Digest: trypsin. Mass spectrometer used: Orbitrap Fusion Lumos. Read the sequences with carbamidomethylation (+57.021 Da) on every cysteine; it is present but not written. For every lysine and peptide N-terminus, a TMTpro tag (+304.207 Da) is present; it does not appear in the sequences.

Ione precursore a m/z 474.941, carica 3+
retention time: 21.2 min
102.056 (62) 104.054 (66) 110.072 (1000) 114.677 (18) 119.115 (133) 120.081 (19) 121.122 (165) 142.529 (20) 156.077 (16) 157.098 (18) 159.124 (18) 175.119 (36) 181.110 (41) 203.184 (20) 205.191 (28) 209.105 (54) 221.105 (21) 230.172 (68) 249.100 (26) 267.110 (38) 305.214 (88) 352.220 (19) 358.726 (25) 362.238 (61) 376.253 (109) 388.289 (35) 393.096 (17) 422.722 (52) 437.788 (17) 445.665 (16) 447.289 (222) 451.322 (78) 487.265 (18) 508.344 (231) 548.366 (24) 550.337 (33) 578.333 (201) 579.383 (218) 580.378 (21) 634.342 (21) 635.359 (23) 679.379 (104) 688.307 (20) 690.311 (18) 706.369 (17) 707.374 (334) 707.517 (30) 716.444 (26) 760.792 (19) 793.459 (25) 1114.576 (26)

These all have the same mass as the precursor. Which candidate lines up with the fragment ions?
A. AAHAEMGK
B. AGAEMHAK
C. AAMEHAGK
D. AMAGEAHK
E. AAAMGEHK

C, sequence AAMEHAGK.

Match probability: 0.99
Ions assigned:
Imm-E: 102.056
Imm-M: 104.054
Imm-H: 110.072
int. HA-CO: 181.110
int. HA: 209.105
int. EH-H2O: 249.100
int. EH: 267.110
cleaved tag: 305.214
y4++: 358.726
b1: 376.253
b5++: 422.722
b2: 447.289
y1: 451.322
y2: 508.344
a3: 550.337
b3: 578.333
y3: 579.383
a4: 679.379
b4: 707.374
y4: 716.444